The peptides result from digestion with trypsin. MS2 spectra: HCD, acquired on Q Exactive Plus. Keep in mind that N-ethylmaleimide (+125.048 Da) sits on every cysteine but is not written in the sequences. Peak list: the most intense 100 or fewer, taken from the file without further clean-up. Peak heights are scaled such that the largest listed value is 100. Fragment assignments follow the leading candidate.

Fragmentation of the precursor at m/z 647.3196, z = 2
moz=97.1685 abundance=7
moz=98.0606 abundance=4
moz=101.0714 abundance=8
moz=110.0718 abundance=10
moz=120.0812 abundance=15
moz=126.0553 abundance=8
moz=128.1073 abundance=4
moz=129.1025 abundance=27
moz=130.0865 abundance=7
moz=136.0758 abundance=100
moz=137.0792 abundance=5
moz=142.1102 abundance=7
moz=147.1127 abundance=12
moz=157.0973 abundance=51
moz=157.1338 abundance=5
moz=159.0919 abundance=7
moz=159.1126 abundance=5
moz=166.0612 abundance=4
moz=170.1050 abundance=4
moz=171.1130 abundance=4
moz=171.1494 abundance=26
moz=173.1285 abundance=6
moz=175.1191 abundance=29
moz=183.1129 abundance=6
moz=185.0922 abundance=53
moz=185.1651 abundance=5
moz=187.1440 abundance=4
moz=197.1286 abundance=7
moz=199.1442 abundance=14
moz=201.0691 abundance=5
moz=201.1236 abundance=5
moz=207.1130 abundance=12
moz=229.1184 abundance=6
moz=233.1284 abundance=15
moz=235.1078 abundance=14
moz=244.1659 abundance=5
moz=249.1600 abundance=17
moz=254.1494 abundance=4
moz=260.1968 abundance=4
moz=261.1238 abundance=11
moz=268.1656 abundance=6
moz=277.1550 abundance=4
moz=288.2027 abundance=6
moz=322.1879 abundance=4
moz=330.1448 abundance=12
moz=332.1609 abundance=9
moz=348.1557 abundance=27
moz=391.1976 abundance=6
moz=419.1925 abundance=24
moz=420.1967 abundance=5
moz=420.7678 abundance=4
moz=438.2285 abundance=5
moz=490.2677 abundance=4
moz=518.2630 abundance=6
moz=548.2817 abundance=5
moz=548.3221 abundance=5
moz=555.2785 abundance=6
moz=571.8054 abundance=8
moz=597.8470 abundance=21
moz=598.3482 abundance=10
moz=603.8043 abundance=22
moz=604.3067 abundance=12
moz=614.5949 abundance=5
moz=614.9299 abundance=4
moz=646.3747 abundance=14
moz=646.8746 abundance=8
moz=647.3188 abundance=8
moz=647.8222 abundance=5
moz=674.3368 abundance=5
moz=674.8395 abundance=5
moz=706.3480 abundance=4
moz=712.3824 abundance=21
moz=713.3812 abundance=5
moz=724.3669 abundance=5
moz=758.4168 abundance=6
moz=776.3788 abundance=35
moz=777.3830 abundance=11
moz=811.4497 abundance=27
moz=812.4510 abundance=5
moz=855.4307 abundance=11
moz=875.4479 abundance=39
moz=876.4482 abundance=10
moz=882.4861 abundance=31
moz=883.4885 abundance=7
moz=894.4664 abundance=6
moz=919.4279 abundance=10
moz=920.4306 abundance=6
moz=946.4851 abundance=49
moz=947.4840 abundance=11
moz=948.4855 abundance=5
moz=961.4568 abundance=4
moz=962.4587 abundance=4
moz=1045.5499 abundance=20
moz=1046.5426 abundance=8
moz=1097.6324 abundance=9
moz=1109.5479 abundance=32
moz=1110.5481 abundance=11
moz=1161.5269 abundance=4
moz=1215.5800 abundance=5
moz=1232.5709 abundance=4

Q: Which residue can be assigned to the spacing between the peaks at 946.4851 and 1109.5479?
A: Between the peaks lies a gap of 163.0628, matching tyrosine (Y), for which the residue mass is 163.0633.

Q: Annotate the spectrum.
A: 136.08: imm. Y | 137.08: imm. Y M+1 | 157.10: a2 | 171.11: int. AV | 175.12: y1 | 185.09: b2 | 207.11: int. YA-CO | 233.13: int. PY-CO | 235.11: int. YA | 261.12: int. PY | 288.20: y2 | 330.14: b3-H2O | 332.16: int. PYA | 348.16: b3 | 391.20: a4 | 419.19: b4 | 420.20: b4 M+1 | 438.23: y6(2+) | 490.27: a5 | 518.26: b5 | 548.32: y4 | 555.28: y8(2+) | 571.81: y9-CH4SO(2+) | 603.80: y9(2+) | 604.31: y9(2+) M+1 | 647.32: parent(2+) | 647.82: parent(2+) M+1 | 712.38: y5-CH4SO | 713.38: y5-CH4SO M+1 | 776.38: y5 | 777.38: y5 M+1 | 811.45: y6-CH4SO | 812.45: y6-CH4SO M+1 | 875.45: y6 | 876.45: y6 M+1 | 882.49: y7-CH4SO | 883.49: y7-CH4SO M+1 | 946.49: y7 | 947.48: y7 M+1 | 948.49: y7 M+2 | 1045.55: y8-CH4SO | 1109.55: y8 | 1110.55: y8 M+1

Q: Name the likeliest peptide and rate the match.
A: SPYAVCM(ox)LIR
ID confidence: confident, 99%

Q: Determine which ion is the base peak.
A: m/z 136.0758 is assigned as imm. Y, that is, the immonium ion of tyrosine.